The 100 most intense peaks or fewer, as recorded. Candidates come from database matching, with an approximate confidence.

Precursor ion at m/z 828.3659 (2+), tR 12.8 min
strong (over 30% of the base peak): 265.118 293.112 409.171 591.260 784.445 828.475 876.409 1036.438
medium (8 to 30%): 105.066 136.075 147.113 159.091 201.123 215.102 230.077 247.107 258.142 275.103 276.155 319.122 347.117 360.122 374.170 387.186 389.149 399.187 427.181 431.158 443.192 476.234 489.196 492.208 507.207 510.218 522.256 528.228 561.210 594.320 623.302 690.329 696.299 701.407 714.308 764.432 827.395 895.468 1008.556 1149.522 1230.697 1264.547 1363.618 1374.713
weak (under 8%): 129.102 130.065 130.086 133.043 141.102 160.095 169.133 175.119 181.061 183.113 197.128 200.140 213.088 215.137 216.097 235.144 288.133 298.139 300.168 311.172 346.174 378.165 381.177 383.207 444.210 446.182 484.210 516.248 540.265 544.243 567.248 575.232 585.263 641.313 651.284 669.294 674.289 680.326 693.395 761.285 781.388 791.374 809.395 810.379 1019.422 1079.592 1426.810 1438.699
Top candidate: EYVDIC(cam)WVDAEEK
Confidence: confident
Also possible: n/a
Mods: carbamidomethylation on C6; Molecular formula: C73H106N16O26S; Theoretical neutral mass: 1654.7185 Da; Error: -0.7 ppm; Intensity explained: 43%; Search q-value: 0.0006; Neutral mass: 1654.717 Da; Residues whose order the peaks leave open: E1-Y2, A10-E11
Labelled peaks: 129.102 = y1-H2O; 130.086 = y1-NH3; 133.043 = imm. C(cam); 136.075 = imm. Y; 147.113 = y1; 159.091 = imm. W; 160.095 = imm. W M+1; 215.102 = internal-VD; 258.142 = y2-H2O; 265.118 = a2; 275.103 = b2-H2O; 276.155 = y2; 293.112 = b2; 319.122 = internal-C(cam)W-CO; 347.117 = internal-C(cam)W; 374.170 = b3-H2O; 378.165 = internal-YVD; 387.186 = y3-H2O; 389.149 = internal-DIC(cam); 446.182 = internal-C(cam)WV; 476.234 = y4; 489.196 = b4-H2O; 507.207 = b4; 561.210 = internal-C(cam)WVD; 591.260 = y5; 690.329 = y6; 876.409 = y7; 1036.438 = y8; 1149.522 = y9; 1264.547 = y10; 1363.618 = y11

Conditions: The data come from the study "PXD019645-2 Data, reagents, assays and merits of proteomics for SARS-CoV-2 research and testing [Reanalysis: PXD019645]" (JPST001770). Protease: trypsin. Acquisition was done on Orbitrap Fusion Lumos.